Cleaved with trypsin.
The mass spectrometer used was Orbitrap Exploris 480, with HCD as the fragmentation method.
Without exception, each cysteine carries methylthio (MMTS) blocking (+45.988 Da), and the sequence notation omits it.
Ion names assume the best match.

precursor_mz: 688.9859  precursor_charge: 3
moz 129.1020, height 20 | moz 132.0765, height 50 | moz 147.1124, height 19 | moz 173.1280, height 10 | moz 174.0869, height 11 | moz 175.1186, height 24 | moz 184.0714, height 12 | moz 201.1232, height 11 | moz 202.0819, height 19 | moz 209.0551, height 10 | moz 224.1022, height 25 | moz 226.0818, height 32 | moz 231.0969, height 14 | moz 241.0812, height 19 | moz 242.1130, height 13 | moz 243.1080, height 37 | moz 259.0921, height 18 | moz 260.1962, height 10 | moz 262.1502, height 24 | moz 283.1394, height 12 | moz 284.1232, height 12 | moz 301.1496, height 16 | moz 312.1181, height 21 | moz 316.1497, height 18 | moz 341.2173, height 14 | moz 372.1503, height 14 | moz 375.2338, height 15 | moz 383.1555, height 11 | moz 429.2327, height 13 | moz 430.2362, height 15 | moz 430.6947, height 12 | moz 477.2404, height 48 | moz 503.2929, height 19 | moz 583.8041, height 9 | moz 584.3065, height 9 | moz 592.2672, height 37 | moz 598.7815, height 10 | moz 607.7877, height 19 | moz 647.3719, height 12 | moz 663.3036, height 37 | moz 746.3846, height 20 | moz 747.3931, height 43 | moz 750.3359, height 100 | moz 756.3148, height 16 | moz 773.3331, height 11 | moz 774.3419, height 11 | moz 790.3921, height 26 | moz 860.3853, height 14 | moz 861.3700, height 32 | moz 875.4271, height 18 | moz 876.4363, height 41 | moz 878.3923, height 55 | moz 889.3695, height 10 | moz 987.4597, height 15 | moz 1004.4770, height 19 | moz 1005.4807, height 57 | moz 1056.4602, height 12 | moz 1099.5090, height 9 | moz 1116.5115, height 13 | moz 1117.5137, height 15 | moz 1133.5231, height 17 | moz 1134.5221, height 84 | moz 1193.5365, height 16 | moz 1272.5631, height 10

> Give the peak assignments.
[(175.1186, "y1 +R"), (477.2404, "y4 +STN"), (592.2672, "y5 +D"), (663.3036, "y6 +A"), (750.3359, "y7 +S"), (878.3923, "y8 +Q"), (1193.5365, "y11 +DSL"), (202.0819, "b2 +NS"), (301.1496, "b3 +V"), (773.3331, "b8"), (860.3853, "y8-18"), (861.3700, "y8-17"), (430.6947, "y8-18(2+)"), (184.0714, "b2-18"), (283.1394, "b3-18"), (284.1232, "b3-17"), (756.3148, "b8-17"), (1056.4602, "b11-18"), (174.0869, "a2"), (316.1497, "int DSL")]

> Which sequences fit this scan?
NSVGQTDAVDSLQSADSTNR, probability 0.99
Probably mixed in: NQEEEGWQLSR, 2+, precursor 688.32. Ions: b2 243.1080, y2 262.1502, b3 372.1503, y3 375.2338, y4 503.2929, y8 1004.4770, y9 1133.5231